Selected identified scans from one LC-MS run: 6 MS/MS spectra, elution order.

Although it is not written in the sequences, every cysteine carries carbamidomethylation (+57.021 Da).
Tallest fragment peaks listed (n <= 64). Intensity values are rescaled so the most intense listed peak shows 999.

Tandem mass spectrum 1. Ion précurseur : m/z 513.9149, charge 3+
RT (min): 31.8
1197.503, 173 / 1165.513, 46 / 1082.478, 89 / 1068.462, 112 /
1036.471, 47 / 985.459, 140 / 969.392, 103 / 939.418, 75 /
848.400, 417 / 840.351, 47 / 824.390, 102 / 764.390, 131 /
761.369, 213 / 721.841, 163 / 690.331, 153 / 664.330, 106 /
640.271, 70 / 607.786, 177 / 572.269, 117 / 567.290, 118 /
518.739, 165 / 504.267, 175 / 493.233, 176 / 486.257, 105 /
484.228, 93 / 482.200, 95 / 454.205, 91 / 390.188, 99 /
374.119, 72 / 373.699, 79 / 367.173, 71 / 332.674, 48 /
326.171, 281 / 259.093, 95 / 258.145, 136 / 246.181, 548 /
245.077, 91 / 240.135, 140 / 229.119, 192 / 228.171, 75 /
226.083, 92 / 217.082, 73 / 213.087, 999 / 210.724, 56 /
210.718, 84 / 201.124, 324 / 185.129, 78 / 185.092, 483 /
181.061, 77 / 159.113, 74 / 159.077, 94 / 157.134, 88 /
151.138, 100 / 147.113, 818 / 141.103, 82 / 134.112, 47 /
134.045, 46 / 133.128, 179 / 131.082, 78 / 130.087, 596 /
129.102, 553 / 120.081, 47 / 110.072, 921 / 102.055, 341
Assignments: 147.113 y1 +K, 246.181 y2 +V, 504.267 y4 +EE, 690.331 y6 +AD, 761.369 y7 +A, 848.400 y8 +S, 985.459 y9 +H, 493.233 y9(2+), 572.269 y11(2+) +GT, 607.786 y12(2+) +A, 664.330 y13(2+) +L, 721.841 y14(2+) +D, 213.087 b2 +PD, 326.171 b3 +L, 390.188 b8(2+), 1036.471 b11 +AAD, 518.739 b11(2+), 1165.513 b12 +E, 129.102 y1-H2O, 130.087 y1-NH3, 228.171 y2-H2O, 486.257 y4-H2O, 484.228 y9-H2O(2+), 185.092 a2, 131.082 internal GT-CO, 157.134 internal LA-CO, 159.077 internal GT, 185.129 internal LA, 201.124 internal DL-CO, 217.082 internal DE-CO, 229.119 internal DL, 245.077 internal DE, 259.093 internal EE, 367.173 internal AGTH, 374.119 internal DEE, 102.055 imm(E), 110.072 imm(H)
Suggested sequence: PDLAGTHSAADEEVK, probability 0.99
Precursor error: +1.0 ppm
Share of listed intensity explained: 79%
Order not shown by the fragments: G5-T6, A10-D11

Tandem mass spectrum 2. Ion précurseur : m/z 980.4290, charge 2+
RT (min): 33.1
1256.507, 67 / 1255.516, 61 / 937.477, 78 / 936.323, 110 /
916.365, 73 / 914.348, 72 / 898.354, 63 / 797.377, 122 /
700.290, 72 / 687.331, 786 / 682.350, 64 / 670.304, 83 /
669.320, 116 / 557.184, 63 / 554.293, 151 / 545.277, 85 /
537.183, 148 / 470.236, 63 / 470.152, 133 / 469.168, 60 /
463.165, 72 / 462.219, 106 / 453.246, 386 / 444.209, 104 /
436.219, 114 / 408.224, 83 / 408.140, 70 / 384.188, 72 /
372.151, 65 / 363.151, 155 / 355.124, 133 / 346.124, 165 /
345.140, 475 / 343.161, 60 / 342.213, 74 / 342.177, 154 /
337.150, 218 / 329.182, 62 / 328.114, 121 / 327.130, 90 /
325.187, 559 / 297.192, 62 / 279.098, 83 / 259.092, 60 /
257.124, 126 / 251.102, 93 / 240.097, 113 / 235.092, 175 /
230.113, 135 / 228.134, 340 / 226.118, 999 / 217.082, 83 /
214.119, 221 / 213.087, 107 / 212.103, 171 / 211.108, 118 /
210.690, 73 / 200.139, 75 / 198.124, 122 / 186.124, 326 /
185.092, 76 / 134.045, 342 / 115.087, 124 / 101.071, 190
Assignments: 134.045 y1 +D, 235.092 y2 +T, 363.151 y3 +Q, 462.219 y4 +V, 687.331 y6 +PQ, 214.119 b2 +NV, 342.177 b3 +Q, 470.236 b4 +Q, 700.290 b6 +DN[Deamidated], 916.365 b8 +SE, 217.082 y2-H2O, 345.140 y3-H2O, 346.124 y3-NH3, 444.209 y4-H2O, 669.320 y6-H2O, 670.304 y6-NH3, 797.377 y7-H2O, 898.354 b8-H2O, 1255.516 b12-H2O, 1256.507 b12-NH3, 186.124 a2, 212.103 internal AGT-H2O, 230.113 internal AGT, 325.187 internal PQV, 329.182 internal VQT, 372.151 internal QQD, 384.188 internal GTQP, 453.246 internal QPQV, 554.293 internal PQVQT, 101.071 imm(Q)
Suggested sequence: NVQQDN[Deamidated]SEAGTQPQVQTD, probability 0.95
Precursor error: -1.0 ppm
Share of listed intensity explained: 56%
Order not shown by the fragments: N1-V2, D5-N6, S7-E8, A9-Q12, P13-Q14

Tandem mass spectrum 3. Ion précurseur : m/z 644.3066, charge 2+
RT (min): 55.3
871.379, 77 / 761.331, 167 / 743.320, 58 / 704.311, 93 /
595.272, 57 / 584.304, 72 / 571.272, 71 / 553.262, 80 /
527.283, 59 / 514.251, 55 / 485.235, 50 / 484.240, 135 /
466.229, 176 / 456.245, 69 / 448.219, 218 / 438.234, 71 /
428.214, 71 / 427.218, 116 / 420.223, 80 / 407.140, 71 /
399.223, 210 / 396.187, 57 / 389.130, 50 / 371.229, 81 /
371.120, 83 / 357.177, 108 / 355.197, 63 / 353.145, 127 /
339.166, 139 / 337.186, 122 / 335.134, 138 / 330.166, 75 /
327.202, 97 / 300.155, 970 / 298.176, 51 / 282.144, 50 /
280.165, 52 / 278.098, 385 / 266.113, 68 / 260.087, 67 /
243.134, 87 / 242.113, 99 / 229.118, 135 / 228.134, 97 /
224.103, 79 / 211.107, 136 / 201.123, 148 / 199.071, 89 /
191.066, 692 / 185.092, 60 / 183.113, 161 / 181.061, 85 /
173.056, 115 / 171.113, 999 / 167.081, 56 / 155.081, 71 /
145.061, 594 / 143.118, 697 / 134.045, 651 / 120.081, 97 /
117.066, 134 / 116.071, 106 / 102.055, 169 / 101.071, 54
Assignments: 134.045 y1 +D, 191.066 y2 +G, 278.098 y3 +S, 407.140 y4 +E, 704.311 y7 +PSL, 761.331 y8 +G, 171.113 b2 +AV, 300.155 b3 +E, 399.223 b4 +V, 527.283 b5 +Q, 584.304 b6 +G, 173.056 y2-H2O, 260.087 y3-H2O, 389.130 y4-H2O, 743.320 y8-H2O, 871.379 y9-H2O, 282.144 b3-H2O, 143.118 a2, 371.229 a4, 117.066 internal SG-CO, 145.061 internal SG, 155.081 internal GP, 167.081 internal PS-H2O, 183.113 internal SL-H2O, 185.092 internal PS, 201.123 internal SL, 211.107 internal VE-H2O, 224.103 internal GPS-H2O, 228.134 internal VQ, 229.118 internal VE, 242.113 internal GPS, 243.134 internal LE, 280.165 internal PSL-H2O, 298.176 internal PSL, 330.166 internal SLE, 339.166 internal EVQ-H2O, 355.197 internal GPSL, 357.177 internal EVQ, 427.218 internal PSLE, 456.245 internal VEVQ, 514.251 internal PSLES, 571.272 internal PSLESG, 101.071 imm(Q), 102.055 imm(E)
Suggested sequence: AVEVQGPSLESGD, probability 0.99
Precursor error: -0.3 ppm
Share of listed intensity explained: 81%
Order not shown by the fragments: A1-V2, P7-L9

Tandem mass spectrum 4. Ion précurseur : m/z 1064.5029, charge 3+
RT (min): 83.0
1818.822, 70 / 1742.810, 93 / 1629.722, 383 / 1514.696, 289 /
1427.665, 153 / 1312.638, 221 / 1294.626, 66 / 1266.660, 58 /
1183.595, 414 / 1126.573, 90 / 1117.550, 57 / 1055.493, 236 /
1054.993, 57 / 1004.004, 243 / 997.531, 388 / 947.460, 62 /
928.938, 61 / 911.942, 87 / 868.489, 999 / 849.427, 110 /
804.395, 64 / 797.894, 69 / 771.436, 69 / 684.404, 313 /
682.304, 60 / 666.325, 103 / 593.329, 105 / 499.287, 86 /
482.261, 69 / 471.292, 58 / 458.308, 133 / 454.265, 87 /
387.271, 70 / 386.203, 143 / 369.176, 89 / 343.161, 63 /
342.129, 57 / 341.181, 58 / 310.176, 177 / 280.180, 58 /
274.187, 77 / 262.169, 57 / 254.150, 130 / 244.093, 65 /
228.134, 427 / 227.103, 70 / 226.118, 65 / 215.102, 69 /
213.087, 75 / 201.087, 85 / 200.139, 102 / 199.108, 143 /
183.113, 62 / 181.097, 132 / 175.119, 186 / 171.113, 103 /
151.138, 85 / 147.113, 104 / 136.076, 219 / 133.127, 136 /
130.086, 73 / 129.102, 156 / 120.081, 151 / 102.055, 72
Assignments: 175.119 y1 +R, 274.187 y2 +V, 387.271 y3 +L, 458.308 y4 +A, 684.404 y6 +PE, 771.436 y7 +S, 868.489 y8 +P, 997.531 y9 +E, 1126.573 y10 +E, 1183.595 y11 +G, 1312.638 y12 +E, 1427.665 y13 +D, 1514.696 y14 +S, 1629.722 y15 +D, 1742.810 y16 +L, 1294.626 y12-H2O, 1055.493 y20-H2O(2+), 199.108 internal EP-CO, 200.139 internal LN-CO, 201.087 internal EA, 213.087 internal PD, 227.103 internal EP, 228.134 internal LN, 244.093 internal EN, 342.129 internal EPD, 343.161 internal NLD, 386.203 internal GTLN, 102.055 imm(E)
Suggested sequence: [Acetyl]-PENQIVEPDGTLNLDSDEGEEPSPEALVR, probability 0.99
Precursor error: +2.5 ppm
Share of listed intensity explained: 62%
Order not shown by the fragments: P1-N13, P24-E25

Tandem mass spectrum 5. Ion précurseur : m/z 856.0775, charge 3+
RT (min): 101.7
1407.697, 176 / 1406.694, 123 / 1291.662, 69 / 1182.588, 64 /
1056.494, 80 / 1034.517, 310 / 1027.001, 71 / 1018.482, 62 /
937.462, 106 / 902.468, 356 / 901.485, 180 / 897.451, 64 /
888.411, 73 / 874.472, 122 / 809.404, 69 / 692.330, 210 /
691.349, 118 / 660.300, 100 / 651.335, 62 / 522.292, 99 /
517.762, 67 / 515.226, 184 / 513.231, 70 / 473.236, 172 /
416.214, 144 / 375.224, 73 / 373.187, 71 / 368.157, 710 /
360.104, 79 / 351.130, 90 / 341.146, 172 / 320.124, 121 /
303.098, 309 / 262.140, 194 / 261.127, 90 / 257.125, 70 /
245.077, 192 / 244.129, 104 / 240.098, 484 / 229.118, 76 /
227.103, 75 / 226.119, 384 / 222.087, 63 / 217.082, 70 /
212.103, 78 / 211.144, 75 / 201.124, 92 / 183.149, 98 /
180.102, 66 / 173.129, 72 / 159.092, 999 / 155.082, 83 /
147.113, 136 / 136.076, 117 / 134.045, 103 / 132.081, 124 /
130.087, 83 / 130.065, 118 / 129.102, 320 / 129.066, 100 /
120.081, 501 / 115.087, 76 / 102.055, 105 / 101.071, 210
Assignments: 147.113 y1 +K, 262.140 y2 +D, 375.224 y3 +I, 522.292 y4 +F, 651.335 y5 +E, 809.404 y7 +SA, 937.462 y9 +GA, 1034.517 y10 +P, 517.762 y10(2+), 1406.694 y13 +PQF, 240.098 b2 +[Gln->pyro-Glu]-QQ, 368.157 b3 +Q, 515.226 b4 +F, 129.102 y1-H2O, 130.087 y1-NH3, 244.129 y2-H2O, 222.087 b2-H2O, 351.130 b3-NH3, 212.103 a2, 226.119 internal PGA, 373.187 internal PQF, 513.231 internal PGASAE, 101.071 imm(Q), 102.055 imm(E), 120.081 imm(F), 1407.697 y13+i
Suggested sequence: [Gln->pyro-Glu]-QQQFSSLDDKPQFPGASAEFIDK, probability 0.99
Precursor error: +3.2 ppm
Share of listed intensity explained: 48%
Order not shown by the fragments: Q1-Q2, S5-K10, P11-F13, G15-A16, S17-A18

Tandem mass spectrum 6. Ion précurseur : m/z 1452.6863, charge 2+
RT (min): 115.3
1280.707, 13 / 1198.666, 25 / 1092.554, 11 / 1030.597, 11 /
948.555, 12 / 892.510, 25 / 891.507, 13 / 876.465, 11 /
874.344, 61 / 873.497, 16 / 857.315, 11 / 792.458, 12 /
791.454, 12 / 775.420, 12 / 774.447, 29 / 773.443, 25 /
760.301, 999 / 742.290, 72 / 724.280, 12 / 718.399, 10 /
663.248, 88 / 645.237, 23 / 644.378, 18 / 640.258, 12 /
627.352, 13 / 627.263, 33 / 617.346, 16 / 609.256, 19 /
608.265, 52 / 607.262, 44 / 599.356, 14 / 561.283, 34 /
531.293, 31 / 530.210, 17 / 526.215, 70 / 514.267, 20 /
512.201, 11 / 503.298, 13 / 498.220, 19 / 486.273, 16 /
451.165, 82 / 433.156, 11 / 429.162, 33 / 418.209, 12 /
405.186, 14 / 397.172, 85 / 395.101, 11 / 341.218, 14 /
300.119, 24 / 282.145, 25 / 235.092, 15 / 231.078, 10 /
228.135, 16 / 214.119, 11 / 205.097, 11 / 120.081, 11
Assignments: 235.092 y2 +TD, 663.248 y6, 760.301 y7 +P, 874.344 y8 +N, 205.097 b2 +GF, 418.209 b4 +VN, 531.293 b5 +I, 644.378 b6 +L, 775.420 b7 +M, 876.465 b8 +T, 645.237 y6-H2O, 742.290 y7-H2O, 857.315 y8-NH3, 514.267 b5-NH3, 627.352 b6-NH3, 1092.554 b10-H2O, 503.298 a5, 214.119 internal VN, 228.135 internal NI, 282.145 internal PPS, 300.119 internal PSD, 341.218 internal NIL, 397.172 internal PPSD, 429.162 internal PSDE, 433.156 internal SDET, 526.215 internal PPSDE, 530.210 internal PSDET, 627.263 internal PPSDET, 120.081 imm(F)
Suggested sequence: GFVNILMTSFLQYISSEVNPPSDETD selected as M+1, probability 0.90
Share of listed intensity explained: 76%
Order not shown by the fragments: G1-F2, V3-N4, S9-V18, P21-E24, T25-D26

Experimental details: Species: Homo sapiens. Conditions of this sample: material: T lymphocyte nuclei; extract: TiO2 phosphopeptide enrichment; silac mix: resting vs IL-2 stimulated 5 min. Which fragmentation method? HCD.